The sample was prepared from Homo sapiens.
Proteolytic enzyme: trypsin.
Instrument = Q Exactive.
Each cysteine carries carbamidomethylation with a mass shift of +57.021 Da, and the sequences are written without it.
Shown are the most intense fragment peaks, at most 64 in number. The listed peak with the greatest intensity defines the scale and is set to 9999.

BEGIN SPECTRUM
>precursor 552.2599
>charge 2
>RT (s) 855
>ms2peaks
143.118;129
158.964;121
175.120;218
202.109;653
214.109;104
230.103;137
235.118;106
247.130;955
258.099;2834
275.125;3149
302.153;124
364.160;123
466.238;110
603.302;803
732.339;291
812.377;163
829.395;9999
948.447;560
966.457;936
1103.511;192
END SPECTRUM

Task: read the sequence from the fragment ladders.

The precursor at m/z 552.2599, charge 2+, has a neutral mass of 1102.505 Da.

y series from the C-terminal end, starting value H2O + H+ (19.018):
y1 175.120: +156.102 = R
y? 466.238: +291.118 = a mass that would fit Q + Y
y? 603.302: +137.064 = H
y? 732.339: +129.037 = E
y? 829.395: +97.056 = P
y? 966.457: +137.062 = H
Delta (MH+ - last y): 137.06 = H

That gives HHPEH[291.118 Da]R; these steps do not settle the rest.

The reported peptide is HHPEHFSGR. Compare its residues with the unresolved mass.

- FSG: calculated 291.122, observed 291.118
Its calculated mass is 1102.506 Da, and the precursor gives 1102.505.

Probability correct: 99%
Peak labels: 175.120 y1 +R, 466.238 y4 +FSG, 603.302 y5 +H, 302.153 y5++, 732.339 y6 +E, 829.395 y7 +P, 966.457 y8 +H, 275.125 b2 +HH, 812.377 y7-NH3, 948.447 y8-H2O, 247.130 a2, 1103.511 precursor, 235.118 int HP, 364.160 int HPE